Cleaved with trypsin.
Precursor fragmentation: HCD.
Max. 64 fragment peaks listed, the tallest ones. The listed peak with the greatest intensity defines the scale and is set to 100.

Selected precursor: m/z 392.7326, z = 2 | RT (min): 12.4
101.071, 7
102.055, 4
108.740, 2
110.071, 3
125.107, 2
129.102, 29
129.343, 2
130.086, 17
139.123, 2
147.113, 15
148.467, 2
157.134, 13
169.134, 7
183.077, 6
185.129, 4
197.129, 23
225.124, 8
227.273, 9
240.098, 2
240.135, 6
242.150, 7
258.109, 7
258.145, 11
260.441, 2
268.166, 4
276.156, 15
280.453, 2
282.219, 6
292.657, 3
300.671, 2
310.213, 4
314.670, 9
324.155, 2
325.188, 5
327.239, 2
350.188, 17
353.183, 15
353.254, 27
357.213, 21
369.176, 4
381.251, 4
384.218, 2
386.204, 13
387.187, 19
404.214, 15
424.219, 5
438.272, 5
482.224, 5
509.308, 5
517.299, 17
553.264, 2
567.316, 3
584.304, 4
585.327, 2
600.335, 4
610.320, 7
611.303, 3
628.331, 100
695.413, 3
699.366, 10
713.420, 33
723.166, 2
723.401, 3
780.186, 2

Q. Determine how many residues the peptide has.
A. A total of 7 residues.

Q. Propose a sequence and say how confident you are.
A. ALT(-18.01)LQEK (strong)

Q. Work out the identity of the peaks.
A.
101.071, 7 Q immonium
102.055, 4 E immonium
108.740, 2 ?
110.071, 3 ?
125.107, 2 ?
129.102, 29 y1-H2O
129.343, 2 ?
130.086, 17 y1-NH3
139.123, 2 ?
147.113, 15 y1
148.467, 2 ?
157.134, 13 a2
169.134, 7 ?
183.077, 6 ?
185.129, 4 b2
197.129, 23 ?
225.124, 8 ?
227.273, 9 ?
240.098, 2 ?
240.135, 6 ?
242.150, 7 ?
258.109, 7 ?
258.145, 11 y2-H2O
260.441, 2 ?
268.166, 4 b3
276.156, 15 y2
280.453, 2 ?
282.219, 6 ?
292.657, 3 ?
300.671, 2 y5^2+
310.213, 4 int LT(-18.01)L
314.670, 9 ?
324.155, 2 ?
325.188, 5 int T(-18.01)LQ
327.239, 2 ?
350.188, 17 ?
353.183, 15 ?
353.254, 27 a4
357.213, 21 y6^2+
369.176, 4 ?
381.251, 4 b4
384.218, 2 precursor-NH3^2+
386.204, 13 y3-H2O
387.187, 19 y3-NH3
404.214, 15 y3
424.219, 5 ?
438.272, 5 int LT(-18.01)LQ
482.224, 5 ?
509.308, 5 b5
517.299, 17 y4
553.264, 2 ?
567.316, 3 ?
584.304, 4 ?
585.327, 2 ?
600.335, 4 y5
610.320, 7 ?
611.303, 3 ?
628.331, 100 ?
695.413, 3 y6-H2O
699.366, 10 ?
713.420, 33 y6
723.166, 2 ?
723.401, 3 ?
780.186, 2 ?

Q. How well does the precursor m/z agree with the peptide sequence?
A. The theoretical value, m/z 392.7318, yields a relative error of +2.0 ppm.

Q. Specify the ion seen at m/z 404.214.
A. The signal at m/z 404.214 is annotated y3: the last 3 residues (QEK), charge 1+.

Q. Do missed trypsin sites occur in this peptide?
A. No missed sites.